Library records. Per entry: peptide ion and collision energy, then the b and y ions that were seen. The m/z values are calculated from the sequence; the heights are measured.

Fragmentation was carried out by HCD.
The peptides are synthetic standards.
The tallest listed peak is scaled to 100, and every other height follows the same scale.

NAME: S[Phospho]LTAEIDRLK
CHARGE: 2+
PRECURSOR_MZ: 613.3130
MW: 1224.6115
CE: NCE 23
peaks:
  147.113 <15%> <y1>
  260.197 <7%> <y2>
  281.090 <11%> <b2>
  382.137 <24%> <b3>
  416.298 <39%> <y3>
  422.748 <6%> <y7++>
  453.174 <5%> <b4>
  473.272 <100%> <y8++>
  529.814 <60%> <y9++>
  531.325 <20%> <y4>
  582.217 <11%> <b5>
  644.409 <41%> <y5>
  695.301 <5%> <b6>
  773.452 <38%> <y6>
  810.328 <9%> <b7>
  844.489 <54%> <y7>
  945.536 <17%> <y8>
  966.429 <6%> <b8>
  1079.513 <18%> <b9>

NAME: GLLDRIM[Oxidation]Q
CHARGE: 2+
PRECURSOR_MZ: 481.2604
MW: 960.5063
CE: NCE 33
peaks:
  147.076 <19%> <y1>
  171.113 <35%> <b2>
  284.197 <4%> <b3>
  294.112 <15%> <y2>
  396.208 <5%> <y6++>
  555.325 <25%> <b5>
  563.297 <13%> <y4>
  668.409 <10%> <b6>
  678.324 <66%> <y5>
  791.408 <100%> <y6>
  815.444 <16%> <b7>

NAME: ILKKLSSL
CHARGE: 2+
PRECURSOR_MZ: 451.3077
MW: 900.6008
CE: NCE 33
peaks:
  132.102 <19%> <y1>
  219.134 <14%> <y2>
  227.175 <14%> <b2>
  242.186 <11%> <b4++>
  306.166 <3%> <y3>
  338.224 <5%> <y6++>
  355.270 <2%> <b3>
  385.760 <3%> <b7++>
  394.766 <33%> <y7++>
  419.250 <5%> <y4>
  483.365 <12%> <b4>
  547.345 <31%> <y5>
  596.449 <5%> <b5>
  675.440 <100%> <y6>
  683.481 <4%> <b6>
  770.513 <6%> <b7>
  788.524 <48%> <y7>

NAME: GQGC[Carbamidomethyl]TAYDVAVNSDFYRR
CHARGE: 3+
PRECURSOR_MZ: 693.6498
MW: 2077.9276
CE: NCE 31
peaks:
  175.119 <9%> <y1>
  186.087 <28%> <b2>
  243.109 <9%> <b3>
  321.180 <4%> <y4++>
  479.230 <3%> <y7++>
  528.765 <3%> <y8++>
  564.283 <10%> <y9++>
  613.817 <36%> <y10++>
  641.352 <12%> <y4>
  671.331 <21%> <y11++>
  752.863 <49%> <y12++>
  788.381 <44%> <y13++>
  838.905 <55%> <y14++>
  918.920 <21%> <y15++>
  947.431 <100%> <y16++>
  957.454 <1%> <y7>

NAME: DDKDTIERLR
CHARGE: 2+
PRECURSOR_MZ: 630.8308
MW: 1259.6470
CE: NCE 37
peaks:
  175.119 <30%> <y1>
  231.061 <2%> <b2>
  288.203 <10%> <y2>
  343.719 <2%> <y5++>
  359.156 <5%> <b3>
  394.243 <81%> <y6++>
  444.304 <10%> <y3>
  451.756 <11%> <y7++>
  474.183 <13%> <b4>
  515.804 <100%> <y8++>
  573.317 <48%> <y9++>
  575.231 <4%> <b5>
  686.431 <4%> <y5>
  787.478 <8%> <y6>
  902.505 <6%> <y7>
  973.458 <3%> <b8>
  1086.543 <1%> <b9>

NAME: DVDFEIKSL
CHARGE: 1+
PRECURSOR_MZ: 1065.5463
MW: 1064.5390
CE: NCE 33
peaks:
  215.103 <23%> <b2>
  219.134 <3%> <y2>
  330.130 <100%> <b3>
  347.229 <56%> <y3>
  460.313 <19%> <y4>
  477.198 <48%> <b4>
  589.356 <5%> <y5>
  606.241 <82%> <b5>
  719.325 <11%> <b6>
  736.424 <5%> <y6>
  847.420 <1%> <b7>
  851.451 <2%> <y7>
  934.452 <15%> <b8>

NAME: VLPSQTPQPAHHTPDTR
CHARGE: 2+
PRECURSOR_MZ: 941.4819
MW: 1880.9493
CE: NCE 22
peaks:
  276.167 <46%> <y2>
  488.246 <15%> <y4>
  589.294 <5%> <y5>
  626.351 <9%> <b6>
  628.810 <3%> <y11++>
  726.353 <7%> <y6>
  835.406 <100%> <y15++>
  851.462 <5%> <b8>
  863.412 <4%> <y7>
  891.948 <3%> <y16++>
  1031.502 <10%> <y9>
  1156.611 <6%> <b11>
  1256.613 <18%> <y11>
  1293.670 <7%> <b12>
  1357.661 <3%> <y12>
  1394.718 <10%> <b13>
  1606.797 <19%> <b15>

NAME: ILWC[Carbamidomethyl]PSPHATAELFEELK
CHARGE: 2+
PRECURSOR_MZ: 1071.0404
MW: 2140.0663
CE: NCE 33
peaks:
  147.113 <34%> <y1>
  227.175 <57%> <b2>
  260.197 <56%> <y2>
  389.239 <20%> <y3>
  413.255 <55%> <b3>
  518.282 <26%> <y4>
  573.285 <47%> <b4>
  644.333 <28%> <y11++>
  665.350 <26%> <y5>
  682.327 <9%> <b12++>
  692.859 <47%> <y12++>
  738.869 <7%> <b13++>
  778.435 <10%> <y6>
  784.901 <56%> <y14++>
  864.917 <71%> <y15++>
  907.477 <18%> <y7>
  957.956 <35%> <y16++>
  978.514 <23%> <y8>
  991.482 <8%> <b8>
  1014.498 <21%> <y17++>
  1062.519 <28%> <b9>
  1079.562 <42%> <y9>
  1150.599 <40%> <y10>
  1287.658 <20%> <y11>
  1363.646 <10%> <b12>
  1384.711 <73%> <y12>
  1471.743 <21%> <y13>
  1476.730 <9%> <b13>
  1568.796 <100%> <y14>
  1728.826 <7%> <y15>

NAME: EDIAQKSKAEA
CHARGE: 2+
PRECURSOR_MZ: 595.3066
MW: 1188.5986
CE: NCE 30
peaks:
  219.098 <21%> <y2>
  245.077 <98%> <b2>
  290.135 <21%> <y3>
  358.161 <56%> <b3>
  416.730 <33%> <y8++>
  418.230 <17%> <y4>
  429.198 <21%> <b4>
  473.272 <100%> <y9++>
  486.261 <17%> <b9++>
  505.262 <46%> <y5>
  530.785 <17%> <y10++>
  550.783 <63%> <b10++>
  557.257 <13%> <b5>
  633.357 <69%> <y6>
  761.415 <35%> <y7>
  832.452 <81%> <y8>
  900.479 <15%> <b8>
  945.536 <12%> <y9>
  971.516 <27%> <b9>